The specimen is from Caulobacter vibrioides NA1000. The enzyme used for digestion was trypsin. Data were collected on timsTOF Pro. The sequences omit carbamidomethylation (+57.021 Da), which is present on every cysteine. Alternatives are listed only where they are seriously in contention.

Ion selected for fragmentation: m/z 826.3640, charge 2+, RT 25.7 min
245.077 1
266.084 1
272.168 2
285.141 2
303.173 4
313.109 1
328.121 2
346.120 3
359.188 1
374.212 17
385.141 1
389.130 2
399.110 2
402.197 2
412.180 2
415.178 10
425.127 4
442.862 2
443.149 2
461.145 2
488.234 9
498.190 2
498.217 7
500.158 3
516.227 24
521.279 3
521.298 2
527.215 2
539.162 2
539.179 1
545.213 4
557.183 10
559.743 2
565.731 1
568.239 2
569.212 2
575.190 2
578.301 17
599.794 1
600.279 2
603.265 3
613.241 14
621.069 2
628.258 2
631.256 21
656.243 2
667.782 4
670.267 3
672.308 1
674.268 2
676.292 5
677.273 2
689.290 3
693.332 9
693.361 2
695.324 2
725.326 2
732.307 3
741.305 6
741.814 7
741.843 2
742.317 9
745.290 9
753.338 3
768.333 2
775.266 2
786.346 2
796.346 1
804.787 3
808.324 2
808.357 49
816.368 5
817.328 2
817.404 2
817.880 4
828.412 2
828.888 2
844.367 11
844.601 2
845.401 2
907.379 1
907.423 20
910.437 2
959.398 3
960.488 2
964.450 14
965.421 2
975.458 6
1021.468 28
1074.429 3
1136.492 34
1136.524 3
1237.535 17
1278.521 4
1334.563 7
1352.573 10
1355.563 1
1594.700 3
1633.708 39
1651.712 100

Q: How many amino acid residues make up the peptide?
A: Length: 16 residues.

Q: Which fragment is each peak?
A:
  303.173 y2
  374.212 y3
  521.279 y4
  578.301 y5
  693.332 y6
  808.357 y7
  907.423 y8
  964.450 y9
  1021.468 y10
  1136.492 y11
  1237.535 y12
  1352.573 y13
  741.305 y14^2
  1594.700 y15
  415.178 b4
  516.227 b5
  631.256 b6
  745.290 b8
  844.367 b9
  959.398 b10
  1074.429 b11
  1278.521 b13
  676.292 y6-NH3
  559.743 y11-H2O^2
  1334.563 y13-H2O
  667.782 y13-H2O^2
  732.307 y14-H2O^2
  498.217 b5-H2O
  613.241 b6-H2O
  670.267 b7-H2O
  488.234 a5
  816.368 a9
  1651.712 parent
  245.077 internal ED
  389.130 internal DTDG

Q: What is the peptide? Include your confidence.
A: GLEDTDGGVDDGFAQR
Estimated confidence: 99%

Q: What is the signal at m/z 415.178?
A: m/z 415.178, ion b4, the first 4 residues (GLED), charge 1+.

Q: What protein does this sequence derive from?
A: Xre-family transcriptional regulator (CCNA_02415, A0A0H3C9Q5), residues 78 to 93.